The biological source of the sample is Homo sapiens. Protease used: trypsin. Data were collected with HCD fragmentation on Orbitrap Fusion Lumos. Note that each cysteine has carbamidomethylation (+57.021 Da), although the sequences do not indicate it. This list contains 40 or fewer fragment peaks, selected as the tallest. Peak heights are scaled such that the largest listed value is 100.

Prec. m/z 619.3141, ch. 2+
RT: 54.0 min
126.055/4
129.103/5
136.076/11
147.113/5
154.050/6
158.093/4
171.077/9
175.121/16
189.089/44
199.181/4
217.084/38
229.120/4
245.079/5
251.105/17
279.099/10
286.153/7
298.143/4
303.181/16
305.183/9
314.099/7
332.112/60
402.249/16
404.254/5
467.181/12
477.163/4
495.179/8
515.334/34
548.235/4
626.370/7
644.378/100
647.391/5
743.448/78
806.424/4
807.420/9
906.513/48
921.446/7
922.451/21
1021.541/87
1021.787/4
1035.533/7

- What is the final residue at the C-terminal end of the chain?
  R, arginine.

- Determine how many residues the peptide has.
  10 residues in total.

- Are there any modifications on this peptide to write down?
  No.

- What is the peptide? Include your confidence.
  SEDYVELVQR, very high

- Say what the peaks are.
  136.076: Imm-Y; 158.093: y1-NH3; 175.121: y1; 189.089: a2; 217.084: b2; 229.120: internal-VE; 245.079: internal-ED; 251.105: internal-DY-CO; 279.099: internal-DY; 286.153: y2-NH3; 303.181: y2; 314.099: b3-H2O; 332.112: b3; 402.249: y3; 467.181: a4; 477.163: b4-H2O; 495.179: b4; 515.334: y4; 626.370: y5-H2O; 644.378: y5; 743.448: y6; 906.513: y7; 1021.541: y8